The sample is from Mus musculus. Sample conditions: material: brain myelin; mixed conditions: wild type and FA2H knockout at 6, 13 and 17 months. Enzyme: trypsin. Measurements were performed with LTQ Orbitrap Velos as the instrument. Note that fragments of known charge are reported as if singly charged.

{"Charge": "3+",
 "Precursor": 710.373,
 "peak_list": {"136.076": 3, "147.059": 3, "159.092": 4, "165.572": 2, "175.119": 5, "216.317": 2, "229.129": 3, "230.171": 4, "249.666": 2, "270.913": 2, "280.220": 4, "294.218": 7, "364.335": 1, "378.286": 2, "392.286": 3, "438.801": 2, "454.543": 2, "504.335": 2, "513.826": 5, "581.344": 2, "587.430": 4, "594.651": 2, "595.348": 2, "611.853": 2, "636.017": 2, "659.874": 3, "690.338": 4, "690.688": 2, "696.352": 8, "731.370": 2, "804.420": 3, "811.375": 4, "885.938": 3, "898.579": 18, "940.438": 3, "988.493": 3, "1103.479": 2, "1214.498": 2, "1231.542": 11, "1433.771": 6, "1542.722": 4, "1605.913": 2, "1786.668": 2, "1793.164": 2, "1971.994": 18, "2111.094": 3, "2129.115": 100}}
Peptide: (+229.16)-K(+229.16)PVDQYEDC(+71.04)YLAR
Probability correct: 0.99
Alternative assignments: none
Modifications: a TMT 6/10/11-plex tag on the N-terminus, a TMT 6/10/11-plex tag on K1 and propionamide on C9; Monoisotopic mass: 2128.1029 Da; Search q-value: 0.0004; Source protein: Serotransferrin (Tf, Q921I1); Species: Mus musculus; Residues whose order the peaks leave open: P2-V3, L11-A12
Assignments:
- 175.12: y1
- 696.35: y5
- 811.38: y6
- 940.44: y7
- 1103.48: y8
- 1231.54: y9
- 587.43: b1
- 294.22: b1++
- 392.29: b3++
- 898.58: b4
- 513.83: b5++
- 595.35: b6++
- 659.87: b7++
- 1433.77: b8
- 804.42: b9++
- 885.94: b10++
- 229.13: y2-NH3
- 1214.50: y9-NH3
- 2129.12: p
- 136.08: imm. Y
- 230.17: cleaved tag